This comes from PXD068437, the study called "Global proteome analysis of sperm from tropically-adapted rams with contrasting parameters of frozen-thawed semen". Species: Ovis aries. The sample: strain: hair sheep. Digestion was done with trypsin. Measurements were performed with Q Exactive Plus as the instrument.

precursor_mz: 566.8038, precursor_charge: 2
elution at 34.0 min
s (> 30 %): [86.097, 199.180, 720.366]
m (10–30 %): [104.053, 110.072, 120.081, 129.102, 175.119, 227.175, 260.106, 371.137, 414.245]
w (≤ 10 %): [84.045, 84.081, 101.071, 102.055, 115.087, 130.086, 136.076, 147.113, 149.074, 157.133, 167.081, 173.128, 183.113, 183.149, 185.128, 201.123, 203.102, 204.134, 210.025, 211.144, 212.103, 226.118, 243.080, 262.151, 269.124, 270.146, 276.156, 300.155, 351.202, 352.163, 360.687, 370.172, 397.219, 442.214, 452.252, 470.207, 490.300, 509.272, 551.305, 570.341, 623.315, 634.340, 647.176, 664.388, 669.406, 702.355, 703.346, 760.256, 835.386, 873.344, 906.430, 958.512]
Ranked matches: {"LLADPNGTFGK": "near certain"}
Modified residues: none
Molecular formula: C51H81N13O16
Theoretical neutral mass: 1131.5924 Da
Precursor mass error: +0.6 ppm
Share of listed intensity explained: 58%
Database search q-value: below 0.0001
Stretches of unproven order: none
Peaks accounted for: Imm-K-NH3 (84.081), Imm-L/I (86.097), Imm-F (120.081), y1-H2O (129.102), y1-NH3 (130.086), y1 (147.113), internal LA-CO (157.133), internal LA (185.128), a2 (199.180), y2 (204.134), internal PN (212.103), b2 (227.175), internal PNG (269.124), internal LAD (300.155), y3 (351.202), y7++ (360.687), internal PNGT (370.172), y4 (452.252), y5 (509.272), y6 (623.315), y7-H2O (702.355), y7-NH3 (703.346), y7 (720.366), y8 (835.386), y9 (906.430)